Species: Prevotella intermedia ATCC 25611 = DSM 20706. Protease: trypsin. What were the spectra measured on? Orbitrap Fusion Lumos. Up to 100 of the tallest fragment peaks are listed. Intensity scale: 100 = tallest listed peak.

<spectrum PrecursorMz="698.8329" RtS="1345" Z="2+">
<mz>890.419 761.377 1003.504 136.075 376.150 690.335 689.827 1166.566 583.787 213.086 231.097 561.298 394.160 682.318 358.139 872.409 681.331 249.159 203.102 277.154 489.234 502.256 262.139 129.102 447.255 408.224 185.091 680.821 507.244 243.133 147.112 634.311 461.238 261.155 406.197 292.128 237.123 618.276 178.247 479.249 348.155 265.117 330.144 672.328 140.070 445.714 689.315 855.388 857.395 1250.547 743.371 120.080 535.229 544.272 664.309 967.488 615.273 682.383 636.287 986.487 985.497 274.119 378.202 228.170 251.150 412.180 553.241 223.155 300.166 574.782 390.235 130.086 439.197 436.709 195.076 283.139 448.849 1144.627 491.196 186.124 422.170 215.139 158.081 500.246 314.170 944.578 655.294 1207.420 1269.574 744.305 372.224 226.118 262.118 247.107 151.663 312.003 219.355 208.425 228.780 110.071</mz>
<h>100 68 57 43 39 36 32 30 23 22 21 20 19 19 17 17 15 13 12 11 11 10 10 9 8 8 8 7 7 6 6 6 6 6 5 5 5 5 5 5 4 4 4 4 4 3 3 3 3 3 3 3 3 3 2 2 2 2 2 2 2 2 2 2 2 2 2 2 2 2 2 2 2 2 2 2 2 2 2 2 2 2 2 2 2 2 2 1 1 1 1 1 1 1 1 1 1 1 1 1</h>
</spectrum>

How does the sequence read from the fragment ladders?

A neutral mass of 1395.651 Da follows from the precursor at m/z 698.8329 with charge 2+.

y ions, from the C-terminus, starting at water plus a proton (19.018):
y1 147.112: +128.094 = K
y2 262.139: +115.027 = D
y3 390.235: +128.096 = K
y4 447.255: +57.020 = G
y5 561.298: +114.043 = N
y6 690.335: +129.037 = E
y7 761.377: +71.042 = A
y8 890.419: +129.042 = E
y9 1003.504: +113.085 = L/I
y10 1166.566: +163.062 = Y
Difference between MH+ and the last y ion: 230.09 = a gap, perhaps E + T, or M + V

b-ion ladder, read starting at the N-terminus, from a single proton (1.007):
b2 231.097: +230.090 = a gap, perhaps E + T, or M + V
b3 394.160: +163.063 = Y
b4 507.244: +113.084 = L/I
b5 636.287: +129.043 = E
b(n) 1250.547: +614.260 = an unassigned stretch
Last b ion to MH+ minus water: 128.10 = K

That gives <gap 230.090>YLEAENGKDK; these steps do not settle the rest. Each L may be isoleucine.

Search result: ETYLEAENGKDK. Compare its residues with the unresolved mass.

- ET: calculated 230.090, observed 230.090
Calculated mass 1395.652 Da; observed 1395.651 Da.

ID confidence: high
Labelled peaks: 129.102 = y1-H2O, 130.086 = y1-NH3, 136.075 = Imm-Y, 147.112 = y1, 186.124 = internal GK, 203.102 = a2, 213.086 = b2-H2O, 215.139 = internal LE-CO, 231.097 = b2, 237.123 = internal TY-CO, 243.133 = internal LE, 247.107 = internal TY-H2O, 249.159 = internal YL-CO, 262.139 = y2, 265.117 = internal TY, 277.154 = internal YL, 300.166 = internal NGK, 314.170 = internal LEA, 372.224 = y3-H2O, 376.150 = b3-H2O, 378.202 = internal TYL, 390.235 = y3, 394.160 = b3, 406.197 = internal YLE, 436.709 = y8-H2O++, 445.714 = y8++, 447.255 = y4, 479.249 = a4, 489.234 = b4-H2O, 502.256 = y9++, 507.244 = b4, 544.272 = y5-NH3, 561.298 = y5, 574.782 = y10-H2O++, 583.787 = y10++, 618.276 = b5-H2O, 634.311 = y11++, 636.287 = b5, 672.328 = y6-H2O, 689.315 = b6-H2O, 689.827 = p-H2O++, 690.335 = y6, 743.371 = y7-H2O, 761.377 = y7, 872.409 = y8-H2O, 890.419 = y8, 985.497 = y9-H2O, 1003.504 = y9, 1166.566 = y10, 1250.547 = b11